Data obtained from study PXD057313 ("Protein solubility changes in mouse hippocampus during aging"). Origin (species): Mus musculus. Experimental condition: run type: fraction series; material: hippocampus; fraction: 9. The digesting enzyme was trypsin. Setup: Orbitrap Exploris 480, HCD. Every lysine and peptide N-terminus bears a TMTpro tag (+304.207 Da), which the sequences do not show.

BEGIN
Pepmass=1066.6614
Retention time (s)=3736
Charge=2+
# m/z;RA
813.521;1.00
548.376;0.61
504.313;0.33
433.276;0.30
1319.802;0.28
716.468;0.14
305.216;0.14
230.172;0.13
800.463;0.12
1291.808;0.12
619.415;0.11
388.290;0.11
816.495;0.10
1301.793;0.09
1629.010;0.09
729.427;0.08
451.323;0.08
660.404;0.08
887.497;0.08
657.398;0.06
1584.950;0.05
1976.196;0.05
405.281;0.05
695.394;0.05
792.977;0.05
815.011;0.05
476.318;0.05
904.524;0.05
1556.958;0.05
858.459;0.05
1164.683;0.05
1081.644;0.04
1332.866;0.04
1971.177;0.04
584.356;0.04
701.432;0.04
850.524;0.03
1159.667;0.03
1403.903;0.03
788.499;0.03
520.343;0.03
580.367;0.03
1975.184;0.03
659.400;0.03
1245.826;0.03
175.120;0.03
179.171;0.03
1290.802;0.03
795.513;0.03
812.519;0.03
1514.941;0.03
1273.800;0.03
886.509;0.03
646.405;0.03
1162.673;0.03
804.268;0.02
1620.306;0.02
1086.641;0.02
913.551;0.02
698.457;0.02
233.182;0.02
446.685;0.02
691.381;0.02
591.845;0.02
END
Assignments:
451.323 y1
548.376 y2
619.415 y3
716.468 y4
813.521 y5
1245.826 y6
1332.866 y7
1403.903 y8
1629.010 y10
815.011 y10 2+
850.524 y11 2+
433.276 b1
504.313 b2
729.427 b4
800.463 b5
887.497 b6
1319.802 b7
660.404 b7 2+
1584.950 b10
792.977 b10 2+
698.457 y4-H2O
1514.941 y9-NH3
1301.793 b7-H2O
405.281 a1
476.318 a2
701.432 a4
1291.808 a7
1556.958 a10
520.343 internal-SK
816.495 internal-PQASK
913.551 internal-PQASKP
305.216 tag ion
Peptide: QAPQASKPPAPK
P(correct): 99%
Mass error: +6.9 ppm | Matched intensity: 78% | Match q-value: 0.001 | Protein: Oxidation resistance protein 1 (Oxr1, Q4KMM3) | Protein's organism: Mus musculus